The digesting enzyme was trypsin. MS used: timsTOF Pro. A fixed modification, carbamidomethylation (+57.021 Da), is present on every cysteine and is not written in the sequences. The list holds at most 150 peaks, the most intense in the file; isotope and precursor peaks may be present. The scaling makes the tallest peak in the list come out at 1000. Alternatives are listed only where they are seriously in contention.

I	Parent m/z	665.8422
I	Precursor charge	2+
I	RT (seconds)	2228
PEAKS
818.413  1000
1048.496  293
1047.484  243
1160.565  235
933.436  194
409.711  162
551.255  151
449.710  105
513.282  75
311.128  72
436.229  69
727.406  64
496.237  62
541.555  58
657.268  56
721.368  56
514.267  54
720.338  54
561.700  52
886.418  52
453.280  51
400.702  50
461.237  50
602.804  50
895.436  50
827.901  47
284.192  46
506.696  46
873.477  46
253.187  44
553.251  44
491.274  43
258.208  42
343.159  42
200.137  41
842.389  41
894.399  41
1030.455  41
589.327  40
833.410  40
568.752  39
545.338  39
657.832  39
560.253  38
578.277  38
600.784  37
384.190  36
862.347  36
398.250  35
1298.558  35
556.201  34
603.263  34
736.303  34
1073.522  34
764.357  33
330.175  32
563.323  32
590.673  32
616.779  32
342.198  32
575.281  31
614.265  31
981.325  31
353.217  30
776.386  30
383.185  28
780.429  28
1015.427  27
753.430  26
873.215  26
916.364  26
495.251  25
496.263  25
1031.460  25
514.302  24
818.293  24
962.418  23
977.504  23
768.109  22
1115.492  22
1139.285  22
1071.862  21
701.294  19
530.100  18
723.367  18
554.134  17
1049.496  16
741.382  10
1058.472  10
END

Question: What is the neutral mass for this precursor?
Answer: The calculation (m/z − 1.00728) × 2 returns 1329.670 Da.

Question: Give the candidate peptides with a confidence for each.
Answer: GLINDPGLDGGFR
How sure: firm
Not ruled out: -

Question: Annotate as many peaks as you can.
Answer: 818.413: y8, 1048.496: y10 iso1, 1047.484: y10, 1160.565: y11, 933.436: y9, 409.711: y8^2, 551.255: y5, 436.229: y4, 496.237: b5-17, 721.368: y7, 400.702: y8-18^2, 284.192: b3, 343.159: int IND, 1030.455: y10-17, 780.429: b8, 495.251: b5-18, 1031.460: y10-17 iso1, 1049.496: y10 iso2

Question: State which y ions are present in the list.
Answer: y4, y5, y7, y8, y9, y10 and y11.

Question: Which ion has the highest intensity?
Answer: At m/z 818.413 the ion is y8, which denotes the last 8 residues (PGLDGGFR), charge 1+.

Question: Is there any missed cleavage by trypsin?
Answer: No, none.

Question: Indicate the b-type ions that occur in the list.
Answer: b3 and b8.